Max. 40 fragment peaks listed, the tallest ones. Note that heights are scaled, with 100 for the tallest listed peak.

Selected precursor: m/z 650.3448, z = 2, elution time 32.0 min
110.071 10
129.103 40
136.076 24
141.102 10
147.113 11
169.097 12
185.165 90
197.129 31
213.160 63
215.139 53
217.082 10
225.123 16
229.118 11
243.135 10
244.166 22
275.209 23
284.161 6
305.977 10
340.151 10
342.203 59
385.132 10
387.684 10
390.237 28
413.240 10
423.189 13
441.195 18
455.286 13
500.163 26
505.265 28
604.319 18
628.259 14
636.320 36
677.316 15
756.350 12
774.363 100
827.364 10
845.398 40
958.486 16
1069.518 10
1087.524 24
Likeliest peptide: LVEIAPGDN(+0.98)DKK (confident, 99%)
Mods: deamidation on N9
Chemical formula: C56H94N14O21
Error: +2.5 ppm
Bonds covered: 9 of 11
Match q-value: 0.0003
Taxon: Clostridioides difficile
Order taken from the database: L1-V2, G7-D8
Annotation:
ion	m/z
y1-H2O+	129.103
int(AP-CO)	141.102
y1+	147.113
int(AP)	169.097
a2+	185.165
b2+	213.160
int(EI-CO)	215.139
int(EI-H2O)	225.123
int(VE)	229.118
int(EI)	243.135
y2+	275.209
b3+	342.203
y7++	387.684
y3+	390.237
int(VEIA)	413.240
b4+	455.286
int(PGDN(+0.98)D)	500.163
y4+	505.265
int(PGDN(+0.98)DK)	628.259
y6+	677.316
y7-H2O+	756.350
y7+	774.363
y8+	845.398
y9+	958.486
y10-H2O+	1069.518
y10+	1087.524

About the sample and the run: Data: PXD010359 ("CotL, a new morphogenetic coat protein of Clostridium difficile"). Species of origin: Clostridioides difficile 630. The sample: strain: 630; material: spores; extract: total spore proteins, urea 8 M. Enzyme used for proteolysis: trypsin. The spectra come from Q Exactive HF, and fragmentation was by HCD.